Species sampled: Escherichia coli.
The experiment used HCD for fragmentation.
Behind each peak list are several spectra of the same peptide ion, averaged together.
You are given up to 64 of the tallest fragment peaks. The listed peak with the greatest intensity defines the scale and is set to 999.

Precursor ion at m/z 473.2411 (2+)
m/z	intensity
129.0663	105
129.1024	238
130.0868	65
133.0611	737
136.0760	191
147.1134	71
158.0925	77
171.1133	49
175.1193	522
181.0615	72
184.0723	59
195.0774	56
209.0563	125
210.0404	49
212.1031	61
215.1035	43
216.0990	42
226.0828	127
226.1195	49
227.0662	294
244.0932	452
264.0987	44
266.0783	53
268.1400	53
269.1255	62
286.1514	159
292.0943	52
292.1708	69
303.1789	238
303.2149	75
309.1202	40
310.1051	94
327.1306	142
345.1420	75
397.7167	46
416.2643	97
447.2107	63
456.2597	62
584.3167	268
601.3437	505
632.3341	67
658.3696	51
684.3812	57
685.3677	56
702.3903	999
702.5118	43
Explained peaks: 175.1193 y1+, 303.1789 y2+, 416.2643 y3+, 601.3437 y5+, 702.3903 y6+, 244.0932 b2+, 345.1420 b3+, 158.0925 y1-NH3+, 286.1514 y2-NH3+, 456.2597 y4-NH3+, 584.3167 y5-NH3+, 684.3812 y6-H2O+, 685.3677 y6-NH3+, 226.0828 b2-H2O+, 227.0662 b2-NH3+, 327.1306 b3-H2O+, 216.0990 a2+, 171.1133 int GL
Candidate sequences:
1) DQTQGLQR [firm, 99%]
PTMs: none
Elemental formula: C37H64N14O15
Matched intensity: 61%
Bonds covered: 5 of 7
Protein: Lipoprotein BsmA (bsmA, P39297)
Location: 48-55
Protein's organism: Escherichia coli
Order not fixed by the main ion series: D1-Q2, Q4-G5